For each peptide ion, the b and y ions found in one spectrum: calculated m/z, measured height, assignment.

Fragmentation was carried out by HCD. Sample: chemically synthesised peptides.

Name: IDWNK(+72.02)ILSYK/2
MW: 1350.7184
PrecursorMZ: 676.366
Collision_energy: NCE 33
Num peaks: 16
147.113 50 y1
229.118 53 b2
310.176 47 y2
397.208 100 y3
415.198 6 b3
510.292 80 y4
529.241 12 b4
562.311 12 y8++
603.314 5 b9++
623.376 54 y5
729.357 29 b5
823.492 60 y6
842.441 8 b6
937.535 97 y7
1123.615 59 y8
1238.642 83 y9

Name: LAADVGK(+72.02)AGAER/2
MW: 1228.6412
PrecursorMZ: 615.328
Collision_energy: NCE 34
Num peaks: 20
175.119 12 y1
185.128 39 b2
256.166 6 b3
304.162 2 y2
352.190 1 y6++
371.193 18 b4
375.199 3 y3
380.701 1 y7++
430.235 3 y8++
432.220 18 y4
470.261 2 b5
503.257 29 y5
527.282 1 b6
703.373 14 y6
727.398 1 b7
760.395 100 y7
859.463 37 y8
974.490 35 y9
1045.527 40 y10
1116.564 17 y11

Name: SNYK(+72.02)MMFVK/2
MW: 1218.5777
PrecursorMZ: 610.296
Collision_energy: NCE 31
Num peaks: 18
147.113 71 y1
202.082 100 b2
246.181 31 y2
283.134 1 b4++
365.146 21 b3
393.250 36 y3
428.227 3 y6++
509.759 16 y7++
524.290 35 y4
565.262 7 b4
655.331 71 y5
696.302 3 b5
827.343 3 b6
855.447 50 y6
974.411 1 b7
1018.510 43 y7
1073.479 1 b8
1132.553 1 y8

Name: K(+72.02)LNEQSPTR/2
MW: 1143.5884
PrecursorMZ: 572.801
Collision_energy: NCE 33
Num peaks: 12
175.119 5 y1
276.167 1 y2
314.207 11 b2
373.219 13 y3
428.250 9 b3
460.251 18 y4
557.293 4 b4
588.310 17 y5
685.352 1 b5
717.353 17 y6
831.396 100 y7
944.480 27 y8

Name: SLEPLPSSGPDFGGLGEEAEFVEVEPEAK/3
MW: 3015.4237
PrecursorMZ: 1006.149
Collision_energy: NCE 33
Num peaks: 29
147.113 8 y1
201.123 33 b2
218.150 23 y2
330.166 15 b3
347.193 4 y3
401.203 2 y7++
427.219 13 b4
444.245 100 y4
540.303 14 b5
573.288 18 y5
637.356 2 b6
672.356 20 y6
801.399 29 y7
811.420 2 b8
868.441 4 b9
900.467 27 y8
1047.536 22 y9
1176.578 13 y10
1227.589 4 b12
1239.071 3 y24++
1247.615 10 y11
1284.611 2 b13
1341.632 6 b14
1376.658 6 y12
1454.716 3 b15
1505.701 2 y13
1511.738 3 b16
1562.722 5 y14
1640.780 5 b17

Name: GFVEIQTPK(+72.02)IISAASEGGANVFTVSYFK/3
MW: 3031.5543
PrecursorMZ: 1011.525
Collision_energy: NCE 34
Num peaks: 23
147.113 24 y1
205.097 48 b2
294.181 44 y2
304.166 73 b3
433.208 85 b4
457.245 30 y3
544.277 99 y4
546.292 43 b5
643.345 23 y5
674.351 19 b6
744.393 48 y6
775.398 54 b7
891.461 71 y7
990.529 29 y8
1072.567 24 b9
1104.572 38 y9
1175.609 19 y10
1185.651 32 b10
1232.631 43 y11
1289.652 100 y12
1418.695 36 y13
1505.727 39 y14
1576.764 17 y15

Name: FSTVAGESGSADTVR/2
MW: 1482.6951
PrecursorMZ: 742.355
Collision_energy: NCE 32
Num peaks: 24
175.119 38 y1
235.108 15 b2
274.187 89 y2
353.180 6 y7++
375.235 30 y3
435.224 8 b4
490.262 4 y4
506.261 1 b5
561.299 6 y5
563.282 4 b6
574.781 1 y12++
648.331 10 y6
668.821 1 y14++
692.325 1 b7
705.353 29 y7
779.357 7 b8
792.385 62 y8
921.427 32 y9
978.449 100 y10
994.448 1 b11
1049.486 84 y11
1148.554 16 y12
1249.602 2 y13
1336.634 1 y14

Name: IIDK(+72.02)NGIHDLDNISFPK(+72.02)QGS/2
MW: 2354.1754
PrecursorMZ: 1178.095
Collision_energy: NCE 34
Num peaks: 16
106.050 7 y1
227.175 4 b2
291.130 9 y3
491.246 16 y4
588.299 100 y5
713.383 14 b6
735.367 10 y6
826.467 6 b7
963.526 15 b8
1078.553 27 b9
1191.637 15 b10
1306.664 18 b11
1420.707 26 b12
1533.791 17 b13
1620.823 8 b14
1767.891 7 b15